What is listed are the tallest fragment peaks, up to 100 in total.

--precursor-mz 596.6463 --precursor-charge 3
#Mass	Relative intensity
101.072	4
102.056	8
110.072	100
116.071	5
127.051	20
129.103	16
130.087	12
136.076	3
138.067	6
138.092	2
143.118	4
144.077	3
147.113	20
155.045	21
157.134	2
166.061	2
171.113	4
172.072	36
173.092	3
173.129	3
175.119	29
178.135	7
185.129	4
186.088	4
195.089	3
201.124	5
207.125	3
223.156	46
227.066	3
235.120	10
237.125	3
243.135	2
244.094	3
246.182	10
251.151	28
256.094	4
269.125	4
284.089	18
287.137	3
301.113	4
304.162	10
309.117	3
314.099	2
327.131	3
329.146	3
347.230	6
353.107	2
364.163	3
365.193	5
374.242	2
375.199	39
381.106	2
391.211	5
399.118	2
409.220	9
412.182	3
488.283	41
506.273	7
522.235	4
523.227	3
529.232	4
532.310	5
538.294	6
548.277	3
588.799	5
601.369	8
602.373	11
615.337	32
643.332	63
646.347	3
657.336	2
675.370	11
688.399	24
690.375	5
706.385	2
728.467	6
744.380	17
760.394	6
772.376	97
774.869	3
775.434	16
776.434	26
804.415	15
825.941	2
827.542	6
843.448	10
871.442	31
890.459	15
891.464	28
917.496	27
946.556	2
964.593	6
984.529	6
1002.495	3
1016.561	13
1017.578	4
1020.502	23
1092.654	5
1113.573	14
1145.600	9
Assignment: HIGTPHEVLEE[+14.0157]GQTVK
Probability correct: 0.90
Could also be: none in contention
Modifications: methylation on E11
Formula: C78H126N22O26
Mass error: -2.4 ppm
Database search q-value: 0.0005
Protein match: Small ribosomal subunit protein bS1 homolog (ypfD, P38494)
Residues: 309-324
Organism: Bacillus subtilis
Observed mass: 1786.917 Da
Ion assignments: 101.072 Imm-Q, 102.056 Imm-E, 110.072 Imm-H, 129.103 y1-H2O, 130.087 y1-NH3, 143.118 internal IG-CO, 147.113 y1, 171.113 internal IG, 173.129 internal TV-CO, 186.088 internal GQ, 201.124 internal TV, 207.125 internal PH-CO, 223.156 a2, 235.120 internal PH, 243.135 internal LE, 246.182 y2, 251.151 b2, 269.125 internal GQT-H2O, 287.137 internal GQT, 329.146 internal E[+14.0157]GQ, 347.230 y3, 364.163 internal PHE, 391.211 b4-H2O, 409.220 b4, 506.273 b5, 532.310 y5, 615.337 a6, 643.332 b6, 675.370 y6, 744.380 a7, 760.394 y14-H2O++, 772.376 b7, 804.415 y7, 825.941 y15++, 843.448 a8, 871.442 b8, 917.496 y8, 984.529 b9, 1016.561 y9, 1113.573 b10, 1145.600 y10

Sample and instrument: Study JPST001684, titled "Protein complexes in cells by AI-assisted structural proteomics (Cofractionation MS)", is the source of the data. Organism(s): Bacillus subtilis subsp. subtilis str. 168. The sample: strain: 168. Enzymatic digestion was performed using trypsin. For these measurements the instrument was Q Exactive.